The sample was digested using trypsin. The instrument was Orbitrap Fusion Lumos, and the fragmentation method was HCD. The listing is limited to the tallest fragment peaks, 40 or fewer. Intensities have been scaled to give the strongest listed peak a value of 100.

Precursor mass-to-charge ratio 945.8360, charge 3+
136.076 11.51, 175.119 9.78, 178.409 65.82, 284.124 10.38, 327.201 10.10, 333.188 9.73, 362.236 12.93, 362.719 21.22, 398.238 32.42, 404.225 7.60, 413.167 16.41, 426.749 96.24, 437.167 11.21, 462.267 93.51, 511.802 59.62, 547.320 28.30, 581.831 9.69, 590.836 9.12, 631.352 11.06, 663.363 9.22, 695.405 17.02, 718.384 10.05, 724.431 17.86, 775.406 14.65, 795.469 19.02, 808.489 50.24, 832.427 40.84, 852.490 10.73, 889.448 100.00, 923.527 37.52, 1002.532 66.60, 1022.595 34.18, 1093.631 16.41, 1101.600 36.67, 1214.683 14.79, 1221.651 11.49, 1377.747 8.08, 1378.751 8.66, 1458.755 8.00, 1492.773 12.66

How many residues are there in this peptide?
The peptide is 28 residues long.

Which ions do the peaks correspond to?
m/z 175.12: y1 +R
m/z 333.19: y3 +SA
m/z 404.23: y4 +A
m/z 631.35: y7 +GGL
m/z 718.38: y8 +S
m/z 775.41: y9 +G
m/z 832.43: y10 +G
m/z 889.45: y11 +G
m/z 1002.53: y12 +I
m/z 1101.60: y13 +V
m/z 1214.68: y14 +L
m/z 1377.75: y15 +Y
m/z 1492.77: y16 +D
m/z 362.24: b1 +[TMTpro]-G
m/z 724.43: b5
m/z 795.47: b6 +A
m/z 852.49: b7 +G
m/z 923.53: b8 +A
m/z 1022.60: b9 +V
m/z 1093.63: b10 +A
m/z 1458.76: b13 +SYD
m/z 327.20: int. VIGG
m/z 437.17: int. ASYD
m/z 136.08: imm(Y)
m/z 1378.75: y15 M+1

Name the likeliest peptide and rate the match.
1. [TMTpro]-GPPPAAGAVASYDYLVIGGGSGGLASAR | very strong, 99%

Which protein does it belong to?
Glutathione reductase, mitochondrial (GSR, P00390), residues 54 to 81.